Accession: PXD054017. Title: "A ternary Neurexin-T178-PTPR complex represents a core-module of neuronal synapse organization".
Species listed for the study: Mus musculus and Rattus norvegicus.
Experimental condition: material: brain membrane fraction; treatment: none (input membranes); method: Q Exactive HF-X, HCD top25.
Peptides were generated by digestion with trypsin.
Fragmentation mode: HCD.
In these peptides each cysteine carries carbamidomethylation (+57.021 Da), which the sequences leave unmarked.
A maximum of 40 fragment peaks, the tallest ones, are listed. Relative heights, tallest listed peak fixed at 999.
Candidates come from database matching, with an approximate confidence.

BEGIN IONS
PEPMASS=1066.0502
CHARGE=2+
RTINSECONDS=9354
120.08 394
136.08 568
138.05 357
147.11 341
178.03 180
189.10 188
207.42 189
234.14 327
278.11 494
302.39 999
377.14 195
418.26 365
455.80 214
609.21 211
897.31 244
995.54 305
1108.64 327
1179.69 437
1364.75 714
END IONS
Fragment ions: 147.11 y1, 234.14 y2, 418.26 y4, 1108.64 y10, 1364.75 y13, 278.11 b2, 377.14 internal-NFD, 120.08 imm(F), 136.08 imm(Y)
Assignment: YNFDNLGQALMSLFVLASK
Assignment confidence: 0.90
Close rivals: none close
Mods: none | Chemical formula: C98H151N23O28S | Theoretical neutral mass: 2130.0820 Da | Mass error: +1.8 ppm | Bonds covered: 6 of 18 | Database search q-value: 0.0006 | Order not fixed by the main ion series: Y1-N2, F3-L6, G7-A9, L10-V15, L16-A17